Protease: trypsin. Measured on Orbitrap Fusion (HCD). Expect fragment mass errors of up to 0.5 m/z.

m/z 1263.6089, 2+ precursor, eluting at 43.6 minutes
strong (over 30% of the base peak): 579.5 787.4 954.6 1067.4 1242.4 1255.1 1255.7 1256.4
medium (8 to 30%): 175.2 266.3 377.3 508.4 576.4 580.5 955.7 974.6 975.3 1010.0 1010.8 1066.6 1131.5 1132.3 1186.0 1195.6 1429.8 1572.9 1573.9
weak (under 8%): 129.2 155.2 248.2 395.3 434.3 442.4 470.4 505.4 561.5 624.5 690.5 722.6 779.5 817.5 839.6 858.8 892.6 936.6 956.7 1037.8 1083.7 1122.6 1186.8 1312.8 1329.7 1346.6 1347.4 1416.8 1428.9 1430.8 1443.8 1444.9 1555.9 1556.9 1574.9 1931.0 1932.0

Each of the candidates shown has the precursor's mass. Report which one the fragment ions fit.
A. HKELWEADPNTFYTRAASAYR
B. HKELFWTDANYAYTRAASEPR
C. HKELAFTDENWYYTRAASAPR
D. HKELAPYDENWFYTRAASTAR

Best fit: D

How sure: very high
Peak assignments: 175.2 is y1 | 248.2 is b2-H2O | 266.3 is b2 | 377.3 is b3-H2O | 395.3 is b3 | 434.3 is y4 | 505.4 is y5 | 508.4 is b4 | 561.5 is b5-H2O | 576.4 is y6 | 579.5 is b5 | 580.5 is b5 M+1 | 722.6 is y12²⁺ | 839.6 is b7 | 936.6 is b8-H2O | 954.6 is b8 | 955.7 is b8 M+1 | 974.6 is y16²⁺ | 1010.0 is y17²⁺ | 1066.6 is b9-NH3 | 1083.7 is b9 | 1131.5 is y19²⁺ | 1255.1 is parent-H2O²⁺ | 1312.8 is y11-NH3 | 1329.7 is y11 | 1443.8 is y12 | 1444.9 is y12 M+1 | 1555.9 is y13-NH3 | 1556.9 is y13-NH3 M+1 | 1572.9 is y13 | 1573.9 is y13 M+1 | 1931.0 is y16-NH3 | 1932.0 is y16-NH3 M+1